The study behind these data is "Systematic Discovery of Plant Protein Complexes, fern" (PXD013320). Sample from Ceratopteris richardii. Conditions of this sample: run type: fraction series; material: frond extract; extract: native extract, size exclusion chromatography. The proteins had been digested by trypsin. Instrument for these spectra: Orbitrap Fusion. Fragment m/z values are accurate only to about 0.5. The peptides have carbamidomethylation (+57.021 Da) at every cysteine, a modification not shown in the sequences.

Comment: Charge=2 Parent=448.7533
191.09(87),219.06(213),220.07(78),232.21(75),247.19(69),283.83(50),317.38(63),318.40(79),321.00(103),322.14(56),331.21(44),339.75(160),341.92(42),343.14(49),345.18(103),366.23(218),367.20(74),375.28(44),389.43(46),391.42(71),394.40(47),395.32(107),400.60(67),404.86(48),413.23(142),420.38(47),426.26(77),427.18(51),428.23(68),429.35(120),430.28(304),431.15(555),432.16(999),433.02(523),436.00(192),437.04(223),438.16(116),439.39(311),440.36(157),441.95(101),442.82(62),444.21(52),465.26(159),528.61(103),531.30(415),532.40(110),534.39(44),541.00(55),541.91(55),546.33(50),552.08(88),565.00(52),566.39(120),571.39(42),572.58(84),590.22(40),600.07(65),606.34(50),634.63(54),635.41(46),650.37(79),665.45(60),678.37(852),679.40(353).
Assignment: FAFVSLGR
Chance of being right: 0.99
PTMs: none; Molecular formula: C43H65N11O10; Error: +0.5 ppm; Intensity explained: 46%; Bonds covered: 5 of 7; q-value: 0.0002; Residues the ladder does not order: F1-A2, G7-R8
Labelled peaks: a(2)+ = 191.09, b(2)+ = 219.06, y(2)+ = 232.21, y(6)++ = 339.75, y(3)+ = 345.18, b(3)+ = 366.23, b(3)+ M+1 = 367.20, y(4)+ = 432.16, precursor-H2O++ = 439.39, b(4)+ = 465.26, y(5)+ = 531.30, y(5)+ M+1 = 532.40, b(6)+ = 665.45, y(6)+ = 678.37, y(6)+ M+1 = 679.40